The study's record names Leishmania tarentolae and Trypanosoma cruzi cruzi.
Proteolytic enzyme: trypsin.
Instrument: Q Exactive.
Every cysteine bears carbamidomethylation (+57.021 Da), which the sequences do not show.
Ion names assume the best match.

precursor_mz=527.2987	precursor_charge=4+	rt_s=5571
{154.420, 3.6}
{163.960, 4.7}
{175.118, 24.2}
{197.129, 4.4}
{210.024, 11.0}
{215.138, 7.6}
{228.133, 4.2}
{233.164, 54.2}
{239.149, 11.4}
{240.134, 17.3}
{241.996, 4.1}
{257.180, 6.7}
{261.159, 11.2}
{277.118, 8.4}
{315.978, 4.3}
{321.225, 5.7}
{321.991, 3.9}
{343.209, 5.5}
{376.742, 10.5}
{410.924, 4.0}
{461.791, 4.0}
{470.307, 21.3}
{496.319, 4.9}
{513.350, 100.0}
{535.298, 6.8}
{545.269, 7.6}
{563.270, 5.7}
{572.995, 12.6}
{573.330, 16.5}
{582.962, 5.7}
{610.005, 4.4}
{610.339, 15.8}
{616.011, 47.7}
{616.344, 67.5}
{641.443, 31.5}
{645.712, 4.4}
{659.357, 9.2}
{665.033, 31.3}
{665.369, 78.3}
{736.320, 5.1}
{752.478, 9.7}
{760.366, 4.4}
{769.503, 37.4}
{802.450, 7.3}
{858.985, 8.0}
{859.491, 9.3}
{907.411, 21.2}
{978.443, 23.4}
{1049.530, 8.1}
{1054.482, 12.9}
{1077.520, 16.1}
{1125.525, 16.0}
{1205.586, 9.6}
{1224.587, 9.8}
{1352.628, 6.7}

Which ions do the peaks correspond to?
ion	m/z
y(4)	513.350
y(15)+++ iso1	616.344
a(2)	233.164
y(15)+++	616.011
y(6)	769.503
y(5)	641.443
y(16)+++	665.033
y(1)	175.118
y(8)++	470.307
y(14)+++ iso1	573.330
y(14)+++	572.995
b(2)	261.159
y(6)-NH3++	376.742
y(6)-NH3	752.478
y(14)++ iso1	859.491
internal-FE	277.118
y(14)++	858.985
internal-IT	215.138
y(13)++	802.450
y(13)+++	535.298
y(4)++	257.180
y(5)++	321.225
y(4)-NH3	496.319
internal-IT-H2O	197.129
internal-VQ	228.133
y(8)-NH3++	461.791

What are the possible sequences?
LFEITREYDAVQKPLKR [0.99]

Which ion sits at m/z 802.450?
The ion at m/z 802.450 is y(13)++, corresponding to the last 13 residues (TREYDAVQKPLKR), charge 2+.

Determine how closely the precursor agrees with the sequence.
Using the theoretical m/z of 527.2981, one obtains an error of +1.1 ppm.

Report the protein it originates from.
Uncharacterized protein (C3747_96g116, A0A2V2WHC6, Trypanosoma cruzi), residues 205 to 221; it is shared, with other genes numbering 2.